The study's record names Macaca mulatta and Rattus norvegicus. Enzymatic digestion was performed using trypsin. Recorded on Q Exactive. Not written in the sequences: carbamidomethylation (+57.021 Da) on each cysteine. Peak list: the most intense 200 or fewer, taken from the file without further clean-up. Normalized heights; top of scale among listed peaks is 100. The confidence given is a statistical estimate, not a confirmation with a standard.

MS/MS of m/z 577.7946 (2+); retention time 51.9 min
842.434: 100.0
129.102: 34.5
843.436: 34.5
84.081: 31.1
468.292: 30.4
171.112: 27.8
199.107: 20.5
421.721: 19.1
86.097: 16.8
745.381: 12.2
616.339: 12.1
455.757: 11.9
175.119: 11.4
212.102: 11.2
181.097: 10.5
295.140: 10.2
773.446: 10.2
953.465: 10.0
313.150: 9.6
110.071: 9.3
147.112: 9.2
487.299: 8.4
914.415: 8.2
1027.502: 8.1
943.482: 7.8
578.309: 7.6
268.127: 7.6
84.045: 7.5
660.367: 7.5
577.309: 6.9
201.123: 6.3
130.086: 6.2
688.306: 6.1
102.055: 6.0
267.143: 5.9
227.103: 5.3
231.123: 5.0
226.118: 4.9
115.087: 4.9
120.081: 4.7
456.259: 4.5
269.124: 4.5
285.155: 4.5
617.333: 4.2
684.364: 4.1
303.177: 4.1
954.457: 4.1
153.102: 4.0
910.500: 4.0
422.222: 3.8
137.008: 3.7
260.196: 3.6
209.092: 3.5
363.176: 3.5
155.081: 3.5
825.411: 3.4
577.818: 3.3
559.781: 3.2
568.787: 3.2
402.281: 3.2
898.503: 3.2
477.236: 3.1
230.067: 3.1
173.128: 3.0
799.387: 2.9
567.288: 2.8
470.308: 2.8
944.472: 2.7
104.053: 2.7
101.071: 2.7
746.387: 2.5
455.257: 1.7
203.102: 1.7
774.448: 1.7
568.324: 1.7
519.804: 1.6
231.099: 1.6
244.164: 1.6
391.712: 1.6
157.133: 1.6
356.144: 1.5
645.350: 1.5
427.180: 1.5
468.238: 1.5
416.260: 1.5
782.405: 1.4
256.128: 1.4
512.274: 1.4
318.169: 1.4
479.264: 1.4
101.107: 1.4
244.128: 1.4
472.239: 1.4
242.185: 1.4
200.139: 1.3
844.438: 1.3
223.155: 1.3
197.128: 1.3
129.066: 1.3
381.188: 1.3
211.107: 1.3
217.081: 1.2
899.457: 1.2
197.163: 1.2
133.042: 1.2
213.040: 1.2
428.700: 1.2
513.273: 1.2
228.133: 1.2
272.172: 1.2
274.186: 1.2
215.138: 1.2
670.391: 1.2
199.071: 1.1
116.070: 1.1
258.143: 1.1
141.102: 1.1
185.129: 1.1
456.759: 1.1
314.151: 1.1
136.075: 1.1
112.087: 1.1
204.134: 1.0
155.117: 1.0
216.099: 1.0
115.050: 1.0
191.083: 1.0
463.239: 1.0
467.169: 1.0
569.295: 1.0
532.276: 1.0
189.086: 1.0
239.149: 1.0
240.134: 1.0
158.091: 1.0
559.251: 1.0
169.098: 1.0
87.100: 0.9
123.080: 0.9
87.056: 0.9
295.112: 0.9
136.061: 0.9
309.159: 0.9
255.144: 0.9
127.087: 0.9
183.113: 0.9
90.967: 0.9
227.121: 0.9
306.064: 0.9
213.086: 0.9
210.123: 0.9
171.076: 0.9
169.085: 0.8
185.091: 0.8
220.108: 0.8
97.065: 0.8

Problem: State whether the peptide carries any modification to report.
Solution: Yes. Modification entry: deamidation on Q6.

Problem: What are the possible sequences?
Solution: GGPTPQ[Deamidated]EAIQR
Reliability: 0.99

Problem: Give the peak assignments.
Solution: 175.119 y1, 303.177 y2, 416.260 y3, 487.299 y4, 616.339 y5, 745.381 y6, 842.434 y7, 421.721 y7++, 943.482 y8, 115.050 b2, 212.102 b3, 313.150 b4, 158.091 y1-NH3, 825.411 y7-NH3, 463.239 y8-H2O++, 295.140 b4-H2O, 87.056 a2, 285.155 a4, 568.787 p-H2O++, 256.128 internal GPT, 356.144 internal PQ[Deamidated]E, 427.180 internal PQ[Deamidated]EA, 84.045 imm(E-H2O), 86.097 imm(L/I), 101.071 imm(Q), 102.055 imm(E), 112.087 imm(R-NH3), 87.100 imm(L/I) 13C, 314.151 b4 13C, 422.222 y7++ 13C, 746.387 y6 13C, 843.436 y7 13C, 844.438 y7 13C2

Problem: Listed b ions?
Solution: b2, b3 and b4.

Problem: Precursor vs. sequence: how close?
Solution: Taking 577.7937 as the calculated m/z, the error equals +1.6 ppm.

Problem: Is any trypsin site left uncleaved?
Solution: Count: 0.

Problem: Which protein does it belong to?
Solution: Charged multivesicular body protein 4B (CHMP4B, H9FPW6, Macaca mulatta), residues 18 to 28 (shared; other genes: 1).